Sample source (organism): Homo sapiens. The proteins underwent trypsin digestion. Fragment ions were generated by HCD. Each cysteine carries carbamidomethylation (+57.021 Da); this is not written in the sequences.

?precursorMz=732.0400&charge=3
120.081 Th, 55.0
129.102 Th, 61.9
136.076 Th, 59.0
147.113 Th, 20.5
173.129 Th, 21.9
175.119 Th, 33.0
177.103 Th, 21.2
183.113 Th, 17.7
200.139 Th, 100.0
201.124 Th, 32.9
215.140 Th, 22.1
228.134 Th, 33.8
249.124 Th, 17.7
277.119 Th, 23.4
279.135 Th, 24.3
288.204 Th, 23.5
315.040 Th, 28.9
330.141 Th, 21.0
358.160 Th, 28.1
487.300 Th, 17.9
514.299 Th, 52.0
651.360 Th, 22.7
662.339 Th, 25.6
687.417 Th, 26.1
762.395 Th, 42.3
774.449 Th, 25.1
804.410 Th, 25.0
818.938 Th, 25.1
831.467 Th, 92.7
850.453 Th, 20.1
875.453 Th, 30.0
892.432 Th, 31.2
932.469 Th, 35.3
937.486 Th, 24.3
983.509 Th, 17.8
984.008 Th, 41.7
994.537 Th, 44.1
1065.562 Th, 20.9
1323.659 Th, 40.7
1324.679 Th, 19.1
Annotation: 175.119 [y1 +R], 288.204 [y2 +L], 514.299 [y4 +PE], 651.360 [y5 +H], 850.453 [y7 +AQ], 937.486 [y8 +S], 1323.659 [y12], 662.339 [y12(2+)], 762.395 [y14(2+) +SI], 818.938 [y15(2+) +L], 984.008 [y18(2+) +SN[+0.9840]Q], 228.134 [b2 +NI], 200.139 [a2]
Peptide call: NISN[+0.9840]QLSIGTDISAQHPELR - weak, 60% or NISNQ[+0.9840]LSIGTDISAQHPELR - very weak, 35% or NISNQLSIGTDISAQHPELR picked at isotope +1 - very weak, 5%
Source protein: Secernin-2 (SCRN2, Q96FV2) | Position in protein: 190-209